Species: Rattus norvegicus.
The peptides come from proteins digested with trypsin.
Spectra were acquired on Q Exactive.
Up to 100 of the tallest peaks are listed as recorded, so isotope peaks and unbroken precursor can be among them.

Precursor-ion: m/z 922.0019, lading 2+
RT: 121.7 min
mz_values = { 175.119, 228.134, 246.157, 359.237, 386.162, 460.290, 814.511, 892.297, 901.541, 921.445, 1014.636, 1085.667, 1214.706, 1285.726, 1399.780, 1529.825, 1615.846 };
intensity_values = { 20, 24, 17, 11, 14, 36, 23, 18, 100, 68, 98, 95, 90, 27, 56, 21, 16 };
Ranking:
- INSENAEALSQLLTLAR [99%]
PTMs: none
Chemical formula: C78H135N23O28
Monoisotopic mass: 1841.9847 Da
Share of listed intensity explained: 84%
Backbone bonds with an ion: 12 of 16
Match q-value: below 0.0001
Protein match: E3 ubiquitin-protein ligase (Ubr1, D5MTG9)
Position in protein: 1221-1237
Organism: Rattus norvegicus
Measured neutral mass: 1841.989 Da
What each peak is:
* 175.119 = y1
* 228.134 = b2
* 246.157 = y2
* 359.237 = y3
* 460.290 = y4
* 814.511 = y7
* 901.541 = y8
* 1014.636 = y9
* 1085.667 = y10
* 1214.706 = y11
* 1285.726 = y12
* 1399.780 = y13
* 1615.846 = y15